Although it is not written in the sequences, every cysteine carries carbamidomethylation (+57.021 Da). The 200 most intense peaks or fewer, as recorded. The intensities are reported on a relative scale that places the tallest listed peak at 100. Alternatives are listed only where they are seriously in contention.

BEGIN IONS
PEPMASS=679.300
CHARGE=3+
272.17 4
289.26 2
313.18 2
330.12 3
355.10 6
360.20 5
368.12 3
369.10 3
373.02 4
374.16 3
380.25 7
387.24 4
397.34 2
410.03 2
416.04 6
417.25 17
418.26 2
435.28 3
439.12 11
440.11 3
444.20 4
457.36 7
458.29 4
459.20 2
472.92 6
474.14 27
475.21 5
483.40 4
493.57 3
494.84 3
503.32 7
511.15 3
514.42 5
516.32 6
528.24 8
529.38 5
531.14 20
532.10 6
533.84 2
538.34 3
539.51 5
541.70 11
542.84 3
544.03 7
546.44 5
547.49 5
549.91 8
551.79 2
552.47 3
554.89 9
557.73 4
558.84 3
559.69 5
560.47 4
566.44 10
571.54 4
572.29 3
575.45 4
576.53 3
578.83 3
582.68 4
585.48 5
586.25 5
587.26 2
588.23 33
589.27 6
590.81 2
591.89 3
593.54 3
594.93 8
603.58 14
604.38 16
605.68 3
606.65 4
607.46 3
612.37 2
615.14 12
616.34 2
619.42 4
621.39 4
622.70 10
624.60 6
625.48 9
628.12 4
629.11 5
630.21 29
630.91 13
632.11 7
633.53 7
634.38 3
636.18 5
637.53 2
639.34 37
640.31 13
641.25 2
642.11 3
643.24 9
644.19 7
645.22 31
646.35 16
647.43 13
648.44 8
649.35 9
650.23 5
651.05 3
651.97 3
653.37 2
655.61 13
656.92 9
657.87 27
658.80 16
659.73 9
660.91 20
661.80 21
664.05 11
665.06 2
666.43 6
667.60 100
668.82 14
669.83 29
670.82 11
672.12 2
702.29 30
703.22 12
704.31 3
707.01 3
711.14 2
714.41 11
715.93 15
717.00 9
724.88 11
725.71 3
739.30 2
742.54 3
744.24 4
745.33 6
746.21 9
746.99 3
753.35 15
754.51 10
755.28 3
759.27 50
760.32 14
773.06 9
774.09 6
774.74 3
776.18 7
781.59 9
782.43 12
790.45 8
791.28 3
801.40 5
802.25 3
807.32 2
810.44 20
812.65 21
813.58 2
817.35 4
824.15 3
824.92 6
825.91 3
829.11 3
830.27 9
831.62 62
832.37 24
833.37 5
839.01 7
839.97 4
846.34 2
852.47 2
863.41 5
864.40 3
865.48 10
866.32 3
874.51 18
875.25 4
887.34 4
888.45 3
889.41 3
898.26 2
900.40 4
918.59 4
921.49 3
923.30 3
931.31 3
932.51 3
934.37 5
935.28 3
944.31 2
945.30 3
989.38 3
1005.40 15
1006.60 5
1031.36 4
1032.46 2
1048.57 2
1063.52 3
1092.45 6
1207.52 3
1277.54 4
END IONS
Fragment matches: 360.20 (y(3) +ANR); 417.25 (y(4) +G); 474.14 (y(5) +G); 531.14 (y(6) +G); 588.23 (y(7) +G); 645.22 (y(8) +G); 702.29 (y(9) +G); 759.27 (y(10) +G); 830.27 (y(11) +A); 887.34 (y(12) +G); 1031.36 (y(14) +SG); 528.24 (b(6)); 934.37 (b(10)); 1005.40 (b(11) +A); 1092.45 (b(12) +S); 1277.54 (b(15) +GGA); 639.34 (b(15)(2+)); 667.60 (b(16)(2+) +G); 724.88 (b(18)(2+) +GG); 753.35 (b(19)(2+) +G); 810.44 (b(21)(2+) +GG); 439.12 (b(5)-H2O); 594.93 (b(14)-H2O(2+)); 630.21 (b(15)-H2O(2+)); 715.93 (b(18)-H2O(2+)); 865.48 (b(23)-H2O(2+)); 418.26 (y(4) M+1); 475.21 (y(5) M+1); 532.10 (y(6) M+1); 589.27 (y(7) M+1); 646.35 (y(8) M+1); 703.22 (y(9) M+1); 760.32 (y(10) M+1); 888.45 (y(12) M+1); 935.28 (b(10) M+1); 1032.46 (y(14) M+1)
Candidates, best first:
* EAANAAM[Oxidation]STAASGGAGGGGGGGANR | secure
Modifications: oxidation on M7
Chemical formula: C76H126N30O34S
Calculated monoisotopic mass: 2034.8773 Da
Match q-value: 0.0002
Neutral mass: 2034.878 Da
Residues the ladder does not order: E1-A6, M7-A10, A23-R25

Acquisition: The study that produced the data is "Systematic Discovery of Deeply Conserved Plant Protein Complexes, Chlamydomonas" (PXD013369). Sample from Chlamydomonas reinhardtii. Recorded for this sample: run type: fraction series; strain: UTEX 2337 (cell wall-less); material: whole cells; extract: nuclear extract (CelLytic PN kit); method: size exclusion fractionation (BioSep-SEC-s4000), Orbitrap Fusion; fraction: 14. enzyme=trypsin. Fragment m/z values are accurate only to about 0.5.